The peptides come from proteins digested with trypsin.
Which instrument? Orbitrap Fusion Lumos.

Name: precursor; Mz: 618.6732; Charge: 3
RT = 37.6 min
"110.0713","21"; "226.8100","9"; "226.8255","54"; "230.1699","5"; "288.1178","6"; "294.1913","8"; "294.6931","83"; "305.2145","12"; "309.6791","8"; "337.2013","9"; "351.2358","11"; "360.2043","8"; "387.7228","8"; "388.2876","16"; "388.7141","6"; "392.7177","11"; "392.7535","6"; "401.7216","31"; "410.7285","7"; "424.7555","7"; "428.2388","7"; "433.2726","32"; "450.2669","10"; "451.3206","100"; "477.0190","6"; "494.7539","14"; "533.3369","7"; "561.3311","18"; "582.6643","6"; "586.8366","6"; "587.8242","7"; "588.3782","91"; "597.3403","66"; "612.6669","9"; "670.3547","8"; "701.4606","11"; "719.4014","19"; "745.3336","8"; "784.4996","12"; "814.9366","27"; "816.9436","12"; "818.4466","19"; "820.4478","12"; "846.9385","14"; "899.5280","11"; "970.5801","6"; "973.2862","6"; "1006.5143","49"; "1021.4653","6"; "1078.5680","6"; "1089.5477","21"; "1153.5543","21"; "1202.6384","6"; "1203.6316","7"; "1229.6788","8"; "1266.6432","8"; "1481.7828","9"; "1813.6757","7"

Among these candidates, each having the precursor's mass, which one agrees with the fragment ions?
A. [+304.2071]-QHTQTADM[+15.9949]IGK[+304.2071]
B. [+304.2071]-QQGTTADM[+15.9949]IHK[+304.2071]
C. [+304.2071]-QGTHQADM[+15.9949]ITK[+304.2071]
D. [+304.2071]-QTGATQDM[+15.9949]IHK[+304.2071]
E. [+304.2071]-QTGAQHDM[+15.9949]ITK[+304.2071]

The answer is B, [+304.2071]-QQGTTADM[+15.9949]IHK[+304.2071]. Series b and y, matched ions: 2 for A, 13 for B, 2 for C, 10 for D and 2 for E.

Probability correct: 0.99
Peak identities:
110.0713 imm H
288.1178 internal TAD
294.6931 y_2(2+)
305.2145 intact tag
351.2358 y_3(2+)
392.7535 y_4-64(2+)
424.7555 y_4(2+)
433.2726 b_1
451.3206 y_1
533.3369 a_2
561.3311 b_2
588.3782 y_2
597.3403 parent-64(3+)
612.6669 parent-18(3+)
701.4606 y_3
719.4014 b_4
784.4996 y_4-64
820.4478 b_5
899.5280 y_5-64
1006.5143 b_7
1089.5477 b_8-64
1153.5543 b_8
1202.6384 b_9-64
1203.6316 b_9-64 13C
1229.6788 y_9-64
1266.6432 b_9